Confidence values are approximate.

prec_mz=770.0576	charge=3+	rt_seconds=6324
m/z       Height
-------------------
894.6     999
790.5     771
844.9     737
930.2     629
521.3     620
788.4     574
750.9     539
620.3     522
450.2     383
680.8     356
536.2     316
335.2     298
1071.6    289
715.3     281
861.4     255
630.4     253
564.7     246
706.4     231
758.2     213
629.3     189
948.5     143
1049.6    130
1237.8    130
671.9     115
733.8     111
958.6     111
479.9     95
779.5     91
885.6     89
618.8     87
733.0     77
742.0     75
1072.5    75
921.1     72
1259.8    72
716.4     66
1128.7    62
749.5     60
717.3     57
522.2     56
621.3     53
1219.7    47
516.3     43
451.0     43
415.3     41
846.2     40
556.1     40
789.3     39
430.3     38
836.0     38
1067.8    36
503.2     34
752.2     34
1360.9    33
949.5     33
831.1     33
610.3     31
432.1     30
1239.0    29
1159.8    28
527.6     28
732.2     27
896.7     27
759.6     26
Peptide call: [TMT6plex]-NATLSQNIGMTSAGLVADC[Carbamidomethyl]R (prob. 99%)
Mods: a TMT 6/10/11-plex tag on the N-terminus and carbamidomethylation on C19 | Molecular formula: C91[13C]4H163N28[15N]O33S2 | Calculated monoisotopic mass: 2307.1514 Da | Matched intensity: 83% | Cleavages seen: 17 of 19 | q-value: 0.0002 | Neutral mass: 2307.151 Da | Residues the ladder does not order: N1-A2, S5-Q6
Fragment ions: y2 (335.2), b2 (415.3), y3-H2O (432.1), y3 (450.2), y3 isotope (451.0), b7++ (479.9), y4-H2O (503.2), b3 (516.3), y4 (521.3), y4 isotope (522.2), y5 (620.3), b4 (629.3), b10++ (630.4), b11-H2O++ (671.9), b11++ (680.8), y6-H2O or b12-H2O++ (715.3), y14++ (733.0), b13-H2O++ (750.9), b14-H2O++ (779.5), b14++ (788.4), y7 (790.5), b15-H2O++ (836.0), b15++ (844.9), y8 (861.4), b16-H2O++ (885.6), b16++ (894.6), b17-H2O++ (921.1), b17++ (930.2), y9 (948.5), y9 isotope (949.5), b7 (958.6), y10 (1049.6), b19++ (1067.8), b8 (1071.6), b8 isotope (1072.5), b9 (1128.7), y12 (1237.8), y12 isotope (1239.0), b10 (1259.8), b11 (1360.9)

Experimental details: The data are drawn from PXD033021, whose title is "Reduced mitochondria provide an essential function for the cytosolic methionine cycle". Material from Paratrimastix pyriformis was analysed. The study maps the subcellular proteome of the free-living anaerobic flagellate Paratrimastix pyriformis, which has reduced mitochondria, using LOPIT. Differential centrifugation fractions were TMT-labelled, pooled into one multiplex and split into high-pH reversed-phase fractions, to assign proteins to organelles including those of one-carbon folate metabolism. The sample: material: cells; tmt channels: differential centrifugation subcellular fractions (LOPIT). The digesting enzyme was trypsin. Precursors were fragmented using CID; instrument: Orbitrap Fusion. The fragment scans are low resolution (about ±0.5 m/z).